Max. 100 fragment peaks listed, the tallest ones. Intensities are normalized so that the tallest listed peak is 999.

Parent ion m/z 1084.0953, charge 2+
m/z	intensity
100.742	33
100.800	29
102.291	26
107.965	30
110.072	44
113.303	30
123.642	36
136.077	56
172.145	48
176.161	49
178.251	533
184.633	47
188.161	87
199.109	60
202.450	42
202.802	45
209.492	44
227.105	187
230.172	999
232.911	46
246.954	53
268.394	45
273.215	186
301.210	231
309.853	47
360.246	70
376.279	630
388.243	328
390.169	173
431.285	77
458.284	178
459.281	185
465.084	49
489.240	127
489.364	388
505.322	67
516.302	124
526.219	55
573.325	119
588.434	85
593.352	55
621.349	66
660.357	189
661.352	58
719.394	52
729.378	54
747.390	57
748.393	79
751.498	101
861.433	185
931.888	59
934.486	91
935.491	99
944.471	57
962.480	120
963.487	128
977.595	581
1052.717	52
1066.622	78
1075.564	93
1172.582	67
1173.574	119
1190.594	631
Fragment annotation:
ion	m/z
whole tag	230.172
b11	1190.594
y1	376.279
y6	977.595
y2	489.364
b2	388.243
b1	301.210
b6	660.357
int PE	227.105
a1	273.215
b8	861.433
b3	459.281
int PEY	390.169
b9 isotope	963.487
int PEYV	489.240
b4	516.302
b9	962.480
b5	573.325
b11-NH3	1173.574
y4	751.498
a9 isotope	935.491
b10	1075.564
a9	934.486
y3	588.434
a3	431.285
a2	360.246
b11-H2O	1172.582
int PE-CO	199.109
b7	747.390
b9-H2O	944.471
immonium Y	136.077
b7-H2O	729.378
a7	719.394
Plausible peptides:
* [TMT6plex]-ASAGGSSNTLDPEYVIK[TMT6plex] [99%]
Elemental formula: C89[13C]8H157N21[15N]2O32; Theoretical neutral mass: 2166.1574 Da; Mass error: +8.6 ppm; Intensity explained: 76%; Backbone bonds with an ion: 15 of 16; Species: Desulfitobacterium hafniense; Neutral mass: 2166.176 Da

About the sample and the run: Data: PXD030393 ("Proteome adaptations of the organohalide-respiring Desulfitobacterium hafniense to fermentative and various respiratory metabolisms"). Taxonomy: Desulfitobacterium hafniense DCB-2. Recorded for this sample: strain: DCB-2; material: cells; extract: OFF-Gel peptide fraction; fraction: 02. Digested with trypsin. The peptide ions were fragmented by HCD; the mass spectrometer was Orbitrap Fusion Lumos.